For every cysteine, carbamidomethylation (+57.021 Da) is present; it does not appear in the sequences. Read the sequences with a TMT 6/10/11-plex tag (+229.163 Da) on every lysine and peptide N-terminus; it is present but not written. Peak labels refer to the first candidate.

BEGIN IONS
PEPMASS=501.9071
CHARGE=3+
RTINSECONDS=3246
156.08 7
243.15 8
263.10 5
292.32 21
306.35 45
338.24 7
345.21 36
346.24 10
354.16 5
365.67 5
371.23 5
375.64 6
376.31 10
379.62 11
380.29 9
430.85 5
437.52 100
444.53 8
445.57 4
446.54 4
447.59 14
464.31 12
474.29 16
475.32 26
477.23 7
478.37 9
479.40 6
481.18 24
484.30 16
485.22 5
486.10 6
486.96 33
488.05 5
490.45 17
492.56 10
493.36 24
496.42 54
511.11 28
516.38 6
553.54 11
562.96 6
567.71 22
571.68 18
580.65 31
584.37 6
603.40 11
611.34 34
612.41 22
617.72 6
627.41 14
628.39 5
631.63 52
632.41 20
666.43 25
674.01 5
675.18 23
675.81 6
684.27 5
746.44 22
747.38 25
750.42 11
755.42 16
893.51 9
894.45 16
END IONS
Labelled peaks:
y1 156.08
y2 243.15
y3 371.23
y4 484.30
y6 746.44
y7 893.51
y7(2+) 447.59
y9(2+) 580.65
b1 345.21
b2 474.29
b3 611.34
b3(2+) 306.35
b5(2+) 437.52
b6(2+) 511.11
b8(2+) 631.63
b9(2+) 675.18
y3-17 354.16
y4 iso1 485.22
Best match: DEHFDFIQSH
Est. probability: 99%
Lower-ranked matches: -
Modified residues: only the fixed ones; Calculated mass: 1502.6993 Da; Precursor error: +0.1 ppm; Matched intensity: 43%; Bonds covered: 9 of 9; Organism: Homo sapiens; Observed mass: 1502.699 Da; Order taken from the database: none

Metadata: The sample was prepared from Homo sapiens. Sample details: run type: fraction series; strain: Jurkat; material: cells; health: T-cell acute lymphoblastic leukemia cell line; time: 4 hours; tmt channels: vehicle (DMSO) x3, ALV1 1 µM, ALV2 1 µM; fraction: 10. Protease: trypsin. Spectra were recorded on Orbitrap Fusion Lumos using CID fragmentation. MS2 resolution: low (0.5 m/z tolerance).